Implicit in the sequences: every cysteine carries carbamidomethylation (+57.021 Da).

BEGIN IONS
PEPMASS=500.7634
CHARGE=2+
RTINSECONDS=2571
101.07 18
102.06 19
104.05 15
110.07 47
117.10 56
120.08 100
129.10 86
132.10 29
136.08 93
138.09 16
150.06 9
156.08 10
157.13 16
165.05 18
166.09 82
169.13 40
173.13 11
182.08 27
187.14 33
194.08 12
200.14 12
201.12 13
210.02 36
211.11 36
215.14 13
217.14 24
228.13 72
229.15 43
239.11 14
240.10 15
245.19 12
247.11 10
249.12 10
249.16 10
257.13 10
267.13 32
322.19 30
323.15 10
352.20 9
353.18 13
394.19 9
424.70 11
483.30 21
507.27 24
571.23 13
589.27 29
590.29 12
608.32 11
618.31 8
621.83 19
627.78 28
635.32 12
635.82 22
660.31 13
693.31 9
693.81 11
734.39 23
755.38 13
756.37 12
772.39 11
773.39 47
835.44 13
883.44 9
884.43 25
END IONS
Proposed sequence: VQLAHGQTF (prob. 99%)
Modifications: none
Chemical formula: C45H69N13O13
Theoretical neutral mass: 999.5138 Da
Matched intensity: 41%
Protein match: Large ribosomal subunit protein uL23m (MRPL23, Q16540)
Protein positions: 97-105
Organism: Homo sapiens
Neutral mass: 999.512 Da
Annotation: [(101.07, "imm Q"), (110.07, "imm H"), (120.08, "imm F"), (166.09, "y1"), (200.14, "a2"), (211.11, "b2-NH3"), (228.13, "b2"), (249.12, "y2-H2O"), (267.13, "y2"), (322.19, "int(LAH)"), (323.15, "int(HGQ)"), (394.19, "int(AHGQ)"), (589.27, "y5"), (660.31, "y6"), (734.39, "b7"), (755.38, "y7-H2O"), (756.37, "y7-NH3"), (773.39, "y7"), (835.44, "b8"), (883.44, "y8-H2O"), (884.43, "y8-NH3")]

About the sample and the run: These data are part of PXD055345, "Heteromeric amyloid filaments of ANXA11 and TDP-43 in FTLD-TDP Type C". The sample derives from Homo sapiens. Protease: chymotrypsin. Spectra were recorded on Q Exactive Plus using HCD fragmentation.